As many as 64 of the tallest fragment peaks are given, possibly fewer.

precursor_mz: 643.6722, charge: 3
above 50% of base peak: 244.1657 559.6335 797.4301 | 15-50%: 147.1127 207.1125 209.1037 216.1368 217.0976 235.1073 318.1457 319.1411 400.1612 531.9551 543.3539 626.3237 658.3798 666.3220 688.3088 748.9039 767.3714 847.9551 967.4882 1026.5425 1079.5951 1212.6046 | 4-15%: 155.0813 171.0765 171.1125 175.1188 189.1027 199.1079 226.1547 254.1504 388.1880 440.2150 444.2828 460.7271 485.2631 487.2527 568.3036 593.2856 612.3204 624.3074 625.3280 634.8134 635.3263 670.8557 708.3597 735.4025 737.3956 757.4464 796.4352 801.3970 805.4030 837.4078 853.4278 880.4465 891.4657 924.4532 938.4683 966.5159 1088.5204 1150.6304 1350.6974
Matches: {"FSTPGVKGEGPDVDVSLPK": "99%"}
Precursor error: +2.9 ppm
Intensity explained: 50%
Bond coverage: 14 of 18
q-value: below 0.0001
From protein: AHNAK nucleoprotein (AHNAK, A0A3Q1NE82)
Position in protein: 638-656
Neutral mass: 1927.995 Da
Fragment annotation: [(147.1127, "y1"), (155.0813, "internal PG"), (171.1125, "internal TP-CO"), (199.1079, "internal TP"), (207.1125, "a2"), (217.0976, "b2-H2O"), (226.1547, "y2-H2O"), (235.1073, "b2"), (244.1657, "y2"), (254.1504, "internal PGV"), (318.1457, "b3-H2O"), (444.2828, "y4"), (485.2631, "y9^2"), (531.9551, "y16^3"), (543.3539, "y5"), (658.3798, "y6"), (670.8557, "y13^2"), (748.9039, "y15^2"), (757.4464, "y7"), (797.4301, "y16^2"), (847.9551, "y17^2"), (891.4657, "y18^2"), (1026.5425, "y10"), (1212.6046, "y12")]

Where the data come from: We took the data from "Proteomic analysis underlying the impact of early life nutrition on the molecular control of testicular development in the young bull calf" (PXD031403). The sample under study is from Bos taurus. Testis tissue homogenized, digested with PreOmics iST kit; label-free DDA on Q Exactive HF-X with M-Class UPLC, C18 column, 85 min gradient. Experimental condition: material: testes parenchyma. Digest: trypsin. Ion dissociation was performed by HCD.